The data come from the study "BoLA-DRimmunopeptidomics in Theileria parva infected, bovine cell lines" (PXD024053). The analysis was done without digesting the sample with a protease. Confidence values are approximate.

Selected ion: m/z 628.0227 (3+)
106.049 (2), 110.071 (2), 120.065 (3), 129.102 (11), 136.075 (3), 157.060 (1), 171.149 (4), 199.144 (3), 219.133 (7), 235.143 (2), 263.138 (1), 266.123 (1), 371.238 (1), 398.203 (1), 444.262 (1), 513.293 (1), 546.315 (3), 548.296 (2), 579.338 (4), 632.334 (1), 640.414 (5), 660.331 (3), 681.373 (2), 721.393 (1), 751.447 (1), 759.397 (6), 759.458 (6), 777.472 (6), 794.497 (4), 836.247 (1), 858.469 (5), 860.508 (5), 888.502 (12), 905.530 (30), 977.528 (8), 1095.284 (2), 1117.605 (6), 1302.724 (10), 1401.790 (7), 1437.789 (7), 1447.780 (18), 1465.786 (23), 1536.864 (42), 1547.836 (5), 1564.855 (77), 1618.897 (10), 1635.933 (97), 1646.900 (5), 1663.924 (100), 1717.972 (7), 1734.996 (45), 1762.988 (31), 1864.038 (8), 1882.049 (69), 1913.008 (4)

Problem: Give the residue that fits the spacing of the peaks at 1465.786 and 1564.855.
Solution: Gap of 99.069 observed, consistent with residue mass 99.068 for valine (V).

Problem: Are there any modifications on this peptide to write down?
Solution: None to report.

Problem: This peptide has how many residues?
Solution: 16 residues in total.

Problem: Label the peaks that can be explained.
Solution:
- y1 +T, 120.07
- y2 +V, 219.13
- y9, 977.53
- b5, 640.41
- b6 +H, 777.47
- b7 +Q, 905.53
- b9 +PD, 1117.61
- b11 +GK, 1302.72
- b12 +Y, 1465.79
- b13 +V, 1564.86
- b14 +V, 1663.92
- b15 +V, 1762.99
- b6-H2O, 759.46
- b7-NH3, 888.50
- b7-H2O(2+), 444.26
- b12-H2O, 1447.78
- b13-NH3, 1547.84
- b14-NH3, 1646.90
- a3, 371.24
- a12, 1437.79
- a13, 1536.86
- a14, 1635.93
- a15, 1735.00
- precursor, 1882.05
- int(VV-CO), 171.15
- int(VV), 199.14
- int(YV-CO), 235.14
- int(YV), 263.14
- int(HQ), 266.12
- int(PDGK), 398.20
- int(PDGKYV), 660.33
- Imm-H, 110.07
- Imm-Y, 136.08

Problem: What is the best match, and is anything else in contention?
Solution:
- LERLKHQPDGKYVVVT: 0.99

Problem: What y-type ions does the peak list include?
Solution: y1, y2 and y9.

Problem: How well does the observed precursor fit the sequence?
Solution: Theoretical m/z 628.0230; mass error -0.5 ppm.